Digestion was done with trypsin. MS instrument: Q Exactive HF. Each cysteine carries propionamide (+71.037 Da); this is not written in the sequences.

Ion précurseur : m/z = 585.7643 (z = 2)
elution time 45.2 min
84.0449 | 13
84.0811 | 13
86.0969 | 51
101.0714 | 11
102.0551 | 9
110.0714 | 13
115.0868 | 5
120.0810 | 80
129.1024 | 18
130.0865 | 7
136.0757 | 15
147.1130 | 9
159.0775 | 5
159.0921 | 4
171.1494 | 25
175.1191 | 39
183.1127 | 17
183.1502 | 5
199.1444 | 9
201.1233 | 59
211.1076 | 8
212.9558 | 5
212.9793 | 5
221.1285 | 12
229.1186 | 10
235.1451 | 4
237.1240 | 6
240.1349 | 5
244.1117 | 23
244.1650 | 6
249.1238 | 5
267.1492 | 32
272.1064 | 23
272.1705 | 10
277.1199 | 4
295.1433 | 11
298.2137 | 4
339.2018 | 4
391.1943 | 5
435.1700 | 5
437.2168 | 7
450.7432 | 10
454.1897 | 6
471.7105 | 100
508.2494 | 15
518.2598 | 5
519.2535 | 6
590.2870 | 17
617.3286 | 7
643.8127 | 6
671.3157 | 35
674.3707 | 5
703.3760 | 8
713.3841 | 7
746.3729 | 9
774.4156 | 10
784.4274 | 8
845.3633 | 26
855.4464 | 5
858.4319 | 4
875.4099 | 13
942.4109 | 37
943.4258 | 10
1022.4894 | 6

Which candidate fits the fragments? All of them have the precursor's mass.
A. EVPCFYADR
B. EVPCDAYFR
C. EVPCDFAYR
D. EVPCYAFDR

The answer is D. Count the b and y ions that match: 6 for A, 6 for B, 6 for C and 8 for D.

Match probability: 99%
Peak labels: 84.0449 [E-H2O immonium] | 102.0551 [a1] | 120.0810 [F immonium] | 136.0757 [Y immonium] | 175.1191 [y1] | 201.1233 [a2] | 211.1076 [b2-H2O] | 229.1186 [b2] | 244.1117 [internal-PC-CO] | 272.1064 [internal-PC] | 435.1700 [internal-PCY] | 437.2168 [y3] | 471.7105 [y7++] | 508.2494 [y4] | 671.3157 [y5] | 845.3633 [y6] | 942.4109 [y7]
Likely interfering peptide: FFEEVNDAAK (2+, m/z 585.28): 147.1130 [y1] | 295.1433 [b2] | 518.2598 [y5] | 617.3286 [y6] | 746.3729 [y7] | 875.4099 [y8]